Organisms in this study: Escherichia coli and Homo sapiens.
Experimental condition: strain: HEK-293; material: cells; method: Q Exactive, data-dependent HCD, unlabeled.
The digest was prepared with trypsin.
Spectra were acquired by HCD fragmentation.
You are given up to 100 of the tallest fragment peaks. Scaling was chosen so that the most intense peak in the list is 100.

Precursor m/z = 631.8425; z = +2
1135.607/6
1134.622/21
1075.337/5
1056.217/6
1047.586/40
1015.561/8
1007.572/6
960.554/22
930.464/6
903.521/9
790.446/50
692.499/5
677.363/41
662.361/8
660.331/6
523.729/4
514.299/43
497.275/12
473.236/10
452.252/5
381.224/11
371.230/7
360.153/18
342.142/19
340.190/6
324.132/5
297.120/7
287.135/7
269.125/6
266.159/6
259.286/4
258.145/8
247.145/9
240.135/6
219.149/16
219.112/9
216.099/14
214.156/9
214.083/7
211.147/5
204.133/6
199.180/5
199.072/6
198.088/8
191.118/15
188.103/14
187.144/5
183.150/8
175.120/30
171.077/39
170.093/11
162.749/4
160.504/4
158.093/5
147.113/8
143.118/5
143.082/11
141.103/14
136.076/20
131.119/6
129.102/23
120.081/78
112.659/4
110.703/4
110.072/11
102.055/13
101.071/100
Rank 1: (cam)-ASSGLLYPLER (strong, 85%)
Modified residues: carbamidomethylation on the N-terminus
Elemental formula: C56H91N15O18
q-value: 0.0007
Taxon: Homo sapiens
Observed mass: 1261.670 Da
Fragment annotation: a1 (101.071), immonium E (102.055), immonium Y (136.076), y1-NH3 (158.093), y1 (175.120), int(PL-CO) (183.150), a2 (188.103), b2-H2O (198.088), int(PL) (211.147), b2 (216.099), int(SGL-H2O) (240.135), int(SGL) (258.145), y2-NH3 (287.135), int(PLE) (340.190), b4-H2O (342.142), b4 (360.153), int(SGLL) (371.230), b5 (473.236), y4-NH3 (497.275), y4 (514.299), y5-NH3 (660.331), y5 (677.363), y6 (790.446), y7 (903.521), y8 (960.554), y9 (1047.586), y10 (1134.622)